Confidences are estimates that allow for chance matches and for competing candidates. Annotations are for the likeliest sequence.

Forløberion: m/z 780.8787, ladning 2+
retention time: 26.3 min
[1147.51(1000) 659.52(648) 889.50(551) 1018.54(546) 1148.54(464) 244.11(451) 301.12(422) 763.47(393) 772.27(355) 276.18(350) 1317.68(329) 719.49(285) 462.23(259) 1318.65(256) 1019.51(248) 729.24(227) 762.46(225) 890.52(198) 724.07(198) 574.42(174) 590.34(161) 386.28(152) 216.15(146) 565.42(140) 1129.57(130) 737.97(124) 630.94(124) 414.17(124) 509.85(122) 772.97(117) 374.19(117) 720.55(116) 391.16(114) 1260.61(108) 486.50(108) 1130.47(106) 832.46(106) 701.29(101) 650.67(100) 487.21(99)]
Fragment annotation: 276.18: y2, 462.23: y4, 590.34: y5, 719.49: y6, 832.46: y7, 889.50: y8, 1018.54: y9, 509.85: y9^2+, 1147.51: y10, 574.42: y10^2+, 1260.61: y11, 630.94: y11^2+, 1317.68: y12, 659.52: y12^2+, 724.07: y13^2+, 244.11: b2, 301.12: b3, 414.17: b4, 729.24: b7, 1129.57: y10-H2O, 565.42: y10-H2O^2+, 216.15: a2, 386.28: a4, 701.29: a7 or y6-H2O, 772.27: precursor-H2O^2+, 720.55: y6 iso1, 890.52: y8 iso1, 1019.51: y9 iso1, 1130.47: y10-H2O iso1, 1148.54: y10 iso1, 1318.65: y12 iso1
Possible identities: {"NEGIEEGLEKGETR": 0.99}
Modifications: none
Molecular formula: C63H105N19O27
Bond coverage: 11 of 13
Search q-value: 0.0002
Observed mass: 1559.743 Da
Residues whose order the peaks leave open: G11-E12, T13-R14

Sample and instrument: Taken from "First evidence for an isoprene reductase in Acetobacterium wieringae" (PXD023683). An anaerobic enrichment culture dominated by Acetobacterium wieringae (with a minor Comamonas sp.) was grown on H2/bicarbonate with or without isoprene to find proteins involved in isoprene reduction to methylbutene. Label-free comparative metaproteomics of replicate cultures from both conditions was combined with metagenome-assembled genomes. Recorded for this sample: organism: enrichment culture (Acetobacterium wieringae and Comamonas sp.); material: cells; medium: H2/bicarbonate minimal medium; treatment: no isoprene; time: 10 days. The proteins had been digested by trypsin. Spectra from Orbitrap Fusion Lumos, fragmentation method HCD. The fragment scans are low resolution (about ±0.5 m/z).